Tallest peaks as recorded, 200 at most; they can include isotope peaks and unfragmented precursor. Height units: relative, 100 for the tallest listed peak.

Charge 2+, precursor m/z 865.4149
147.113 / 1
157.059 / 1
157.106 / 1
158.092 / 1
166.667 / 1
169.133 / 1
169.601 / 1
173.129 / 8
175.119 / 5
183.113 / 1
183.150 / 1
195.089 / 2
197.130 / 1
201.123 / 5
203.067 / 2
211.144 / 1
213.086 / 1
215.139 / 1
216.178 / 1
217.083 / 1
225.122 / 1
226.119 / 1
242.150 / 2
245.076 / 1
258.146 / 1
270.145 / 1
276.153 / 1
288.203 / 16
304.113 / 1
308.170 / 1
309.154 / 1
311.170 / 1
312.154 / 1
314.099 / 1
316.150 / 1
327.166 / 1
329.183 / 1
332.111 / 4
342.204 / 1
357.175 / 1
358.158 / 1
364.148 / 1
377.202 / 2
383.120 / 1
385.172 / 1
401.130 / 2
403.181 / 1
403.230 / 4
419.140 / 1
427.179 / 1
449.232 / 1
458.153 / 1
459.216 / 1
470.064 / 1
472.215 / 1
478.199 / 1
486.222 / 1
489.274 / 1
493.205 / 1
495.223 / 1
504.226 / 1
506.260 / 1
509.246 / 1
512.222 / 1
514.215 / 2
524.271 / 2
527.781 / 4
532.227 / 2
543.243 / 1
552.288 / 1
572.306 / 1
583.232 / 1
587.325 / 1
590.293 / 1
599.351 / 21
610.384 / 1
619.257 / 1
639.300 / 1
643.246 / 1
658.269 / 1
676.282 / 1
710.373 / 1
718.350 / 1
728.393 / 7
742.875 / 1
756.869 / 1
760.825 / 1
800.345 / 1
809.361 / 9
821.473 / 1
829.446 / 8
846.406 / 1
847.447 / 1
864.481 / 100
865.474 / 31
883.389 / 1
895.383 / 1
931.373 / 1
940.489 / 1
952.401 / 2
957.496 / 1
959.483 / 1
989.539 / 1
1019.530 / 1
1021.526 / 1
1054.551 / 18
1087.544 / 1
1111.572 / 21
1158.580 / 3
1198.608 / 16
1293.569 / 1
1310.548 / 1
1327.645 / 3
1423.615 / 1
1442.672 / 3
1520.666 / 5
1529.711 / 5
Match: SLSDESGPQTEPVDIR [0.99]
Mods: none
Molecular formula: C71H116N20O30
Mass error: -0.8 ppm
Bonds covered: 13 of 15
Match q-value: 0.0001
Organism: Arabidopsis thaliana
Neutral mass: 1728.815 Da
Annotation:
175.119	y1
288.203	y2
403.230	y3
599.351	y5
728.393	y6
829.446	y7
957.496	y8
1054.551	y9
527.781	y9++
1111.572	y10
1198.608	y11
1327.645	y12
1442.672	y13
1529.711	y14
201.123	b2
403.181	b4
532.227	b5
619.257	b6
676.282	b7
158.092	y1-NH3
183.113	b2-H2O
270.145	b3-H2O
385.172	b4-H2O
514.215	b5-H2O
658.269	b7-H2O
883.389	b9-H2O
173.129	a2
504.226	a5
169.133	internal PV-CO
197.130	internal PV
203.067	internal SD
217.083	internal ES
226.119	internal PQ
245.076	internal DE
309.154	internal PQT-H2O
312.154	internal PVD
314.099	internal SDE-H2O
316.150	internal LSD
327.166	internal PQT
332.111	internal SDE
419.140	internal SDES

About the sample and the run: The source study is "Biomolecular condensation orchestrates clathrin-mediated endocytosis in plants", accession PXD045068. Source organism: Arabidopsis thaliana. Recorded for this sample: strain: PSB-D; material: cell suspension culture. Protein digestion was performed with trypsin. Tandem mass spectra were obtained on Q Exactive.